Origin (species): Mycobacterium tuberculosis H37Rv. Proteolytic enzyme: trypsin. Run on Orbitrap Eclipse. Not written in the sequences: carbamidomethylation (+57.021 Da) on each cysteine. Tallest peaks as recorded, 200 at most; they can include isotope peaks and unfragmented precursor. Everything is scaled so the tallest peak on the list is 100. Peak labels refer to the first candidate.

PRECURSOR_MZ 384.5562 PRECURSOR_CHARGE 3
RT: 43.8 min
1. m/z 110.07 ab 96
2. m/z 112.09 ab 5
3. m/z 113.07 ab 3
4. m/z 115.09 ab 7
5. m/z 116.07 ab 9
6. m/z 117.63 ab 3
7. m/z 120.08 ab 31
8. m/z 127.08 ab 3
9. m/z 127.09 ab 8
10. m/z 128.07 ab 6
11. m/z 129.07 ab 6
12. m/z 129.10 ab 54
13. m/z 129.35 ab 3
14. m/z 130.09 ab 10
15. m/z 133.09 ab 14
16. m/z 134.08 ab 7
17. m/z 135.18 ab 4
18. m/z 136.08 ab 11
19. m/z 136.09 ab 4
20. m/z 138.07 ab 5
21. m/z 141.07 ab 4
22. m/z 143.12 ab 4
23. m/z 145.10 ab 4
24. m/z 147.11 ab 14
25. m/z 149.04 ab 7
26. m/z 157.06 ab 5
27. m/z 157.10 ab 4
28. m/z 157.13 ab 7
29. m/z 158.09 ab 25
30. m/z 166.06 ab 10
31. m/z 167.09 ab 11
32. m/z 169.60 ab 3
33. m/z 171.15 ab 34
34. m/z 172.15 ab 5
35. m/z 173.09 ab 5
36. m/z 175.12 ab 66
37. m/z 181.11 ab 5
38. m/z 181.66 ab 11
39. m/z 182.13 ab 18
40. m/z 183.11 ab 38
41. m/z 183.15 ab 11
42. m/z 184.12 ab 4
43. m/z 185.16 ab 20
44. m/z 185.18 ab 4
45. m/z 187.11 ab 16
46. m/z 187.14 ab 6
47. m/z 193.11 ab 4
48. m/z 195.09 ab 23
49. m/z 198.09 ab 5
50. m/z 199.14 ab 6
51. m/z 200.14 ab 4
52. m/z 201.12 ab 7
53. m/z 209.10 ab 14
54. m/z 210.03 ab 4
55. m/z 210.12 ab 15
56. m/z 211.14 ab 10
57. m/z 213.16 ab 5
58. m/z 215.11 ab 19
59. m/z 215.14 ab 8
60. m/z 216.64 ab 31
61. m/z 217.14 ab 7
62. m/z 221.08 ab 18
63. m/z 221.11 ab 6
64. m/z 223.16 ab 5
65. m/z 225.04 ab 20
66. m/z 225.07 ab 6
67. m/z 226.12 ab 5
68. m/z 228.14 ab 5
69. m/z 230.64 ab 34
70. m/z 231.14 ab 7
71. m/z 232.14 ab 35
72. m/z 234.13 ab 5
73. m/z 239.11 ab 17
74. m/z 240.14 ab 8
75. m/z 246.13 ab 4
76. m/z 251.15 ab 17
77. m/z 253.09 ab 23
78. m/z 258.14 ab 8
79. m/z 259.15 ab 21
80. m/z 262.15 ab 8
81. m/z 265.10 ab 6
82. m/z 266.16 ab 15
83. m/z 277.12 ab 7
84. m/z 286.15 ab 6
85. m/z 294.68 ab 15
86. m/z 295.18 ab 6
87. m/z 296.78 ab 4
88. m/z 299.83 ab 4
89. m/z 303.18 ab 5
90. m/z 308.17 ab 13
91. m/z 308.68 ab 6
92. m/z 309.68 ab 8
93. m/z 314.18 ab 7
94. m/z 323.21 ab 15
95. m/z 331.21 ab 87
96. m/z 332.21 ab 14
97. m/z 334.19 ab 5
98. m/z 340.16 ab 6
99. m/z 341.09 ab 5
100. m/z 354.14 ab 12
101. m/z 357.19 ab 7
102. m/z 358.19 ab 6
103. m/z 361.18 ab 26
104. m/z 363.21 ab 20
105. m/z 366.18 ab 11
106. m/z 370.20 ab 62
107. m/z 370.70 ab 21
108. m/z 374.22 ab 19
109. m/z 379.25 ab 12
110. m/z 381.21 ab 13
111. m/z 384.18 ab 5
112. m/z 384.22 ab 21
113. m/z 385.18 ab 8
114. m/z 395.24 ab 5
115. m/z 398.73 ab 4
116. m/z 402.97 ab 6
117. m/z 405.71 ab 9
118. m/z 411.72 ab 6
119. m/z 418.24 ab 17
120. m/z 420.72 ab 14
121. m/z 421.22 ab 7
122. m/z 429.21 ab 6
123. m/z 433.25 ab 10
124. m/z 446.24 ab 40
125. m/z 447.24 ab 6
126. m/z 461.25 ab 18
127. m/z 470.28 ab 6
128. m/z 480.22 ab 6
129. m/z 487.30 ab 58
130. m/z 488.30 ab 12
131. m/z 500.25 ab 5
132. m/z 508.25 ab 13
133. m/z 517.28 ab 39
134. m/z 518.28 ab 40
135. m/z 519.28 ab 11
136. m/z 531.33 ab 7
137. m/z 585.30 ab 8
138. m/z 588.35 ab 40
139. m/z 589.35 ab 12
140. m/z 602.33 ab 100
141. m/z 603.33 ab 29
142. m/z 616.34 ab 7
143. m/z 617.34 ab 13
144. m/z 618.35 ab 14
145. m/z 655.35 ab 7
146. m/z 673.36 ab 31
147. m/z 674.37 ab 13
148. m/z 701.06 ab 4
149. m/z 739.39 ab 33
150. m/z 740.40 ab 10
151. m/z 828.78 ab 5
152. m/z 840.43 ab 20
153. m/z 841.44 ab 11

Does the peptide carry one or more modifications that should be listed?
The answer is no.

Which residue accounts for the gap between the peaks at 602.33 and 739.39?
The gap comes to 137.06. The residue that fits is histidine (H), residue mass 137.06.

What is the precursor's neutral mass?
Evaluating 3 × (m/z − 1.00728) gives 1150.647 Da.

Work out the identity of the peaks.
imm(H) (110.07); imm(R-NH3) (112.09); y1-NH3+ (158.09); a2+ (171.15); a2+ isotope (172.15); y1+ (175.12); b2+ (199.14); y2-NH3+ (286.15); y2+ (303.18); internal THD (354.14); y3-NH3+ (357.19); y6++ (370.20); y6++ isotope (370.70); y3+ (374.22); y7-H2O++ (411.72); y7++ (420.72); y7++ isotope (421.22); y4-NH3+ (470.28); y4+ (487.30); y4+ isotope (488.30); y9-NH3++ (518.28); y5-NH3+ (585.30); y5+ (602.33); y5+ isotope (603.33); y6+ (739.39); y6+ isotope (740.40); y7+ (840.43); y7+ isotope (841.44)

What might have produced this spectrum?
* VVLTHDIAQR 0.99
Looks chimeric with: QVIHGVADVGR, charge 3, m/z 384.22; its peaks: b2+ (228.14); y2+ (232.14); y3+ (331.21); y4+ (446.24); y5+ (517.28); y6+ (616.34); y7+ (673.36)